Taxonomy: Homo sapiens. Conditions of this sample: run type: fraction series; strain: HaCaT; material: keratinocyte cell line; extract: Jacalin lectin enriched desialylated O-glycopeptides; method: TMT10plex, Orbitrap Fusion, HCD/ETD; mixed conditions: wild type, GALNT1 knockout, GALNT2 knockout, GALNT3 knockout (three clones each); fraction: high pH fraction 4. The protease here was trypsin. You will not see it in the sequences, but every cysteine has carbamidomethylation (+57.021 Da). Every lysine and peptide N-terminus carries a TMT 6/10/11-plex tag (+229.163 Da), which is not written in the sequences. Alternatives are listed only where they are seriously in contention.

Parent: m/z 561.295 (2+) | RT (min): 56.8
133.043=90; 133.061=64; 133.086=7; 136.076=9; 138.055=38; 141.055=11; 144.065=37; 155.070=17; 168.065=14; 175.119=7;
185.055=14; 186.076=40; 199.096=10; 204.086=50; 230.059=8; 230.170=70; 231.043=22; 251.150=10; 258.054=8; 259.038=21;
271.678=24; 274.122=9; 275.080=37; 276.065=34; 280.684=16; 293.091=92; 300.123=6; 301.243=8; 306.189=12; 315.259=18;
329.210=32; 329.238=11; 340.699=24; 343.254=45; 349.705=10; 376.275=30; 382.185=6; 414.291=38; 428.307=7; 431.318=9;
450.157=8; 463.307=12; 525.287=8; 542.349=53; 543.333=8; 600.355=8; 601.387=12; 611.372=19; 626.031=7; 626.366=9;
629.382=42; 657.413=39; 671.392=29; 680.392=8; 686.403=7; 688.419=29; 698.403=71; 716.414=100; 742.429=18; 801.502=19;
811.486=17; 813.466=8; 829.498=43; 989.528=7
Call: IAQSSLCN
Probability correct: 99%
Could also be: none in contention
Modifications: only the fixed ones; Chemical formula: C43[13C]4H81N12[15N]O16S; Calculated monoisotopic mass: 1120.5749 Da; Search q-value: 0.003; From protein: Uteroglobin (SCGB1A1, P11684); Stretches of unproven order: none
Annotation: 133.043 imm. C(cam), 133.061 y1, 230.170 tag ion, 274.122 internal LC, 275.080 y2-H2O, 276.065 y2-NH3, 293.091 y2, 315.259 a1, 343.254 b1, 414.291 b2, 542.349 b3, 601.387 a4, 611.372 b4-H2O, 629.382 b4, 688.419 a5, 698.403 b5-H2O, 716.414 b5, 801.502 a6, 811.486 b6-H2O, 829.498 b6, 989.528 b7